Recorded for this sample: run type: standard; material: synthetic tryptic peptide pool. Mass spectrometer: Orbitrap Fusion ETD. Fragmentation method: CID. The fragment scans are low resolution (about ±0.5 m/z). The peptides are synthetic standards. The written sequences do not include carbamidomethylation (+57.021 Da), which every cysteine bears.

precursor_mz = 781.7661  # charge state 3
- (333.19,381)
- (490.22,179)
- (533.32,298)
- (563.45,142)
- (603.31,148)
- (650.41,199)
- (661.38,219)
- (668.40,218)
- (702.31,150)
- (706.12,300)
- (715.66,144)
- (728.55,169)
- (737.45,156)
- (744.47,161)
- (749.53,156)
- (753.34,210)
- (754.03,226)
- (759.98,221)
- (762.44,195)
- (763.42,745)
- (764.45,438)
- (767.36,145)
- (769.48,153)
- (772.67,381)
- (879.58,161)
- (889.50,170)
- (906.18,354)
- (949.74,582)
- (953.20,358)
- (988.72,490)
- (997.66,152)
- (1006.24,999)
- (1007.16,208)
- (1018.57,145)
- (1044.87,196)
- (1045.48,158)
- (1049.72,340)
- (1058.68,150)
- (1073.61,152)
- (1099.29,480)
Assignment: KQMIEIIGLVAEEDLQSLSVK
ID confidence: firm
Modifications: none
Error: -0.1 ppm
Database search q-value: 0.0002
Neutral mass: 2342.276 Da
Stretches of unproven order: K1-I7, G8-V10, A11-E12, D14-L15
Identified fragments: 333.19 = y3 | 533.32 = y5 | 563.45 = b10(2+) | 650.41 = y12-H2O(2+) | 661.38 = y6 | 744.47 = y14(2+) | 889.50 = y8 | 906.18 = b16(2+) | 949.74 = b17(2+) | 1006.24 = b18(2+) | 1018.57 = y9 | 1049.72 = b19(2+) | 1099.29 = b20(2+)